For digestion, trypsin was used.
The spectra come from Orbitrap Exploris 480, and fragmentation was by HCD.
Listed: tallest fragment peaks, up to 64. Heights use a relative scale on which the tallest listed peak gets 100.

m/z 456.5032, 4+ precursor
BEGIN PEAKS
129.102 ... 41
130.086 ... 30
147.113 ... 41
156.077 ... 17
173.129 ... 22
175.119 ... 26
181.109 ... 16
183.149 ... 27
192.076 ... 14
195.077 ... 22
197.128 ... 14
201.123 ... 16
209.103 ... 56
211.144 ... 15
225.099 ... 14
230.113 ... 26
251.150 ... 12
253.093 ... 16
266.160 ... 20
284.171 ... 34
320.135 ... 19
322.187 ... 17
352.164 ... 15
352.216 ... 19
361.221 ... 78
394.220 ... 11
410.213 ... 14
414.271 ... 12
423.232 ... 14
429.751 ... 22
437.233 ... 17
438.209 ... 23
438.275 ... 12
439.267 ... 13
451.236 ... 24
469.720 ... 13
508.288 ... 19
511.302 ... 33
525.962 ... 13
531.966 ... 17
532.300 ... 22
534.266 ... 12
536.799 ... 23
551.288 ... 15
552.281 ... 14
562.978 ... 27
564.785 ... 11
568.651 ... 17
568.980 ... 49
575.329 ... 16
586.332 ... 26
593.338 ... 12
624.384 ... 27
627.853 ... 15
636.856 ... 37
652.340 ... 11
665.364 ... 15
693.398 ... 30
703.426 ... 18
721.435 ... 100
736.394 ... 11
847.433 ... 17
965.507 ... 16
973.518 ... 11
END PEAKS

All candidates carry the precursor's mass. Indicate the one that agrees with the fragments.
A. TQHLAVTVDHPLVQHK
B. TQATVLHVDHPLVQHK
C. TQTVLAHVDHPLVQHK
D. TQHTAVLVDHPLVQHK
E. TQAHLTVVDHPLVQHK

Option E: TQAHLTVVDHPLVQHK.

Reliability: 0.99
Interpreted peaks:
721.435: y6
361.221: y6 2+
209.103: internal AH
147.113: y1
129.102: y1-H2O
636.856: y11 2+
284.171: y2
511.302: y4
693.398: y12 2+
130.086: y1-NH3
624.384: y5
183.149: internal PL-CO
230.113: b2
586.332: y10 2+
438.209: b4
536.799: y9 2+
532.300: y14 3+ iso1
429.751: y7 2+
173.129: internal TV-CO
266.160: y2-H2O
508.288: y13 3+
322.187: internal AHL
531.966: y14 3+
181.109: internal AH-CO
965.507: b9
575.329: internal PLVQH
201.123: internal TV
253.093: internal DH
551.288: b5
211.144: internal PL
352.164: internal VDH
627.853: y11-H2O 2+
410.213: a4
423.232: internal AHLT
225.099: internal DH-CO
251.150: internal HL
534.266: b5-NH3
394.220: y3-H2O
973.518: y8
652.340: b6